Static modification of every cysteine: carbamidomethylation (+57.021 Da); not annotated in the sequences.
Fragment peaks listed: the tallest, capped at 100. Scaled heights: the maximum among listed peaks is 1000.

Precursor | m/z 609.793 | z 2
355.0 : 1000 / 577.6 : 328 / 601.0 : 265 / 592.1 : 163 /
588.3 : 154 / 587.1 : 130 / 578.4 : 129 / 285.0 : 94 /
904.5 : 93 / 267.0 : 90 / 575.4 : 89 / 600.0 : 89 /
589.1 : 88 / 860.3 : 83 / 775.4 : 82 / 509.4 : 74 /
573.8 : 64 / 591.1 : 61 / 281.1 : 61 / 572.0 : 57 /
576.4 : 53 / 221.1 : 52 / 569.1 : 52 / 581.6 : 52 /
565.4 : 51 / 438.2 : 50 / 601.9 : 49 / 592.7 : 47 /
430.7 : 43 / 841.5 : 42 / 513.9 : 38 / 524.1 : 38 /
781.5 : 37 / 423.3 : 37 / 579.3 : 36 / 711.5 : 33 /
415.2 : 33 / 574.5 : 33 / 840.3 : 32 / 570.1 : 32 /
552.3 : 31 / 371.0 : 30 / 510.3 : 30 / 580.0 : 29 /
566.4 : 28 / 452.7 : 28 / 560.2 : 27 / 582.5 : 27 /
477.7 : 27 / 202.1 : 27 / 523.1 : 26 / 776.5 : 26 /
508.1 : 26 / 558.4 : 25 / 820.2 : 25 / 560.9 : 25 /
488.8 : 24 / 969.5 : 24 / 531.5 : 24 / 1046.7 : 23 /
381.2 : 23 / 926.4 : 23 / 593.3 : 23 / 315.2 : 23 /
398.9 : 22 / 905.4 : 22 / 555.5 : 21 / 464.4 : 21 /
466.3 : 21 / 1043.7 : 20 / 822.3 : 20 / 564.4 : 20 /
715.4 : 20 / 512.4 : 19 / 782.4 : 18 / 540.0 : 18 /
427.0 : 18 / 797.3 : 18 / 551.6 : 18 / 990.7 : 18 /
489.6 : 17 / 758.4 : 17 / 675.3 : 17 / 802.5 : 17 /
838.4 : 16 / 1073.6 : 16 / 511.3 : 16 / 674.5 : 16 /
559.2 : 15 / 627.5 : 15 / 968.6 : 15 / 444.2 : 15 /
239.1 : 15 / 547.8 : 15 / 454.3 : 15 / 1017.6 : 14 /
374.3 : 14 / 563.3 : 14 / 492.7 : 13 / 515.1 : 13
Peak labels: y(3) (381.2), y(4) (438.2), y(5) (575.4), y(7) (775.4), y(8) (904.5), b(2) (202.1), b(3) (315.2), b(7) (781.5), p-H2O(2+) (601.0), y(7) iso1 (776.5), b(7) iso1 (782.4), y(8) iso1 (905.4)
Sequence: SNIETVHGSM[+15.9949]K, probability 0.90
Modified residues: oxidation on M10; Monoisotopic mass: 1217.5710 Da; Bond coverage: 6 of 10; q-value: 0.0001

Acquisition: Sample source (organism): Staphylococcus aureus. Experimental condition: genotype: wild type; treatment: albumin bait; extract: albumin pull-down. The peptides result from digestion with trypsin. Setup: LTQ Orbitrap Elite, CID. The fragment scans are low resolution (about ±0.5 m/z).